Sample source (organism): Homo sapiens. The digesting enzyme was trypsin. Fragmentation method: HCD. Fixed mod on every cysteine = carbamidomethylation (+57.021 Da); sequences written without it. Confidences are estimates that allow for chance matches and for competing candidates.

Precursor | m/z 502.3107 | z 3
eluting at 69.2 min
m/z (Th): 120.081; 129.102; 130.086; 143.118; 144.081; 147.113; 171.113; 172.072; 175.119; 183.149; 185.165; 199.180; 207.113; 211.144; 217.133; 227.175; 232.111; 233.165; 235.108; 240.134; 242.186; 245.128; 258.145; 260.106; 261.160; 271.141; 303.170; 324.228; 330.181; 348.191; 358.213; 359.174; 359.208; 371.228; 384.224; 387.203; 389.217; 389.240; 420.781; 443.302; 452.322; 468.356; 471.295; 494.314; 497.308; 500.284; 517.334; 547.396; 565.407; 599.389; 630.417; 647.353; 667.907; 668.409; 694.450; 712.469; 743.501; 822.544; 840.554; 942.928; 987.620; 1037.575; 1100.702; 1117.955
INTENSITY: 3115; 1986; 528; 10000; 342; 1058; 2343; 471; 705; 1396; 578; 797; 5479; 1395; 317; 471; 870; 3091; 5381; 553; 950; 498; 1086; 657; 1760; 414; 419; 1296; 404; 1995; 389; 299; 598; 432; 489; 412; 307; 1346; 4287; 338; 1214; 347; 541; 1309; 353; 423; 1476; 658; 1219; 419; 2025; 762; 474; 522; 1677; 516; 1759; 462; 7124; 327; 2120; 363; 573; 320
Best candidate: GLSFLFPLLKLEK
Estimated confidence: 99%
Alternatives: none
Modifications: none
Elemental formula: C75H121N15O17
Precursor error: +2.5 ppm
Backbone bonds with an ion: 10 of 12
Protein match: Eukaryotic translation initiation factor 4 gamma 2 (EIF4G2, P78344)
Residues: 723-735
Organism: Homo sapiens
Measured neutral mass: 1503.910 Da
Order not fixed by the main ion series: G1-L2, L11-E12
Peak annotations:
- y1, 147.11
- y3, 389.24
- y4, 517.33
- y5, 630.42
- y6, 743.50
- y7, 840.55
- y7++, 420.78
- y8, 987.62
- y8++, 494.31
- y9, 1100.70
- y11++, 667.91
- b2, 171.11
- b3, 258.15
- y1-H2O, 129.10
- y1-NH3, 130.09
- y3-H2O, 371.23
- y7-H2O, 822.54
- b3-H2O, 240.13
- b4-H2O, 387.20
- b5-H2O, 500.28
- b6-H2O, 647.35
- a2, 143.12
- PL-CO internal, 183.15
- LL-CO internal, 199.18
- SF-CO internal, 207.11
- PL internal, 211.14
- FP-CO internal, 217.13
- LL internal, 227.18
- FL-CO internal, 233.17
- SF internal, 235.11
- LK internal, 242.19
- FP internal, 245.13
- FL internal, 261.16
- PLL internal, 324.23
- LSF-H2O internal, 330.18
- LSF internal, 348.19
- LFP internal, 358.21
- PLLK internal, 452.32
- LLKL internal, 468.36
- LFPL internal, 471.30
- PLLKL internal, 565.41
- PLLKLE internal, 694.45
- imm(F), 120.08
- y11++ iso1, 668.41